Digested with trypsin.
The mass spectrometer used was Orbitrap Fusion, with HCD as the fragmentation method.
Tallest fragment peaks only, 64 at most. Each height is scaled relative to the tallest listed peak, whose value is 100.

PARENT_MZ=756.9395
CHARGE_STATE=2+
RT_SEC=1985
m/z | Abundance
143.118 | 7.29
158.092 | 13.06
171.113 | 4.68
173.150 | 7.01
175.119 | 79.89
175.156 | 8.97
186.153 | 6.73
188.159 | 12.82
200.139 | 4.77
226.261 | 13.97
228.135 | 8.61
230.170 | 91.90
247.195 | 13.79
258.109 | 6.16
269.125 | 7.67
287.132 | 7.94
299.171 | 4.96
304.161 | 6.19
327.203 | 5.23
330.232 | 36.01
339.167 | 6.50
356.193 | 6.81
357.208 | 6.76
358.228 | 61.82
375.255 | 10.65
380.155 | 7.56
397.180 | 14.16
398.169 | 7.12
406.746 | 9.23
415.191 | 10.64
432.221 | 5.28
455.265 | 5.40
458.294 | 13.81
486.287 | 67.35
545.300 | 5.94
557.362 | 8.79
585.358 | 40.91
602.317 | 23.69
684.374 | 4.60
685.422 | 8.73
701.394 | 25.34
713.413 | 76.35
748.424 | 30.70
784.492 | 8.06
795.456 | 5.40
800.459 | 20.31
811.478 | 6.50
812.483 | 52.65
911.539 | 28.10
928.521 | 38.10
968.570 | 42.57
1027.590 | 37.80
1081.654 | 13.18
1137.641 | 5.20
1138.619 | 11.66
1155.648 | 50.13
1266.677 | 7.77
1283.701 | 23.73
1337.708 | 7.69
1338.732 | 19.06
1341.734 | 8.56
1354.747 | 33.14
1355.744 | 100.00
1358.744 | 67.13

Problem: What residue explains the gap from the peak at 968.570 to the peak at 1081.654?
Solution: That is a gap of 113.084, so it matches leucine or isoleucine (L/I) (residue mass 113.084).

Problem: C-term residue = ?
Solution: It is arginine (R).

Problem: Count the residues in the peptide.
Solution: 11 residues.

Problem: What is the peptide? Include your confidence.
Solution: (+229.16)-QQVQVVGLQER
How sure: 0.99

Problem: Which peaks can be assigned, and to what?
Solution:
143.118	GL-CO internal
158.092	y1-NH3
171.113	GL internal
175.119	y1
200.139	QV-CO internal
228.135	QV internal
230.170	tag ion
258.109	QE internal
287.132	y2-NH3
299.171	GLQ internal
304.161	y2
327.203	VQV internal
330.232	a1
356.193	QVQ internal
358.228	b1
415.191	y3-NH3
432.221	y3
458.294	a2
486.287	b2
545.300	y4
557.362	a3
585.358	b3
684.374	y6-NH3
685.422	a4
701.394	y6
713.413	b4
748.424	precursor-NH3++
784.492	a5
795.456	b5-NH3
800.459	y7
812.483	b5
928.521	y8
968.570	b7
1027.590	y9
1081.654	b8
1137.641	y10-H2O
1138.619	y10-NH3
1155.648	y10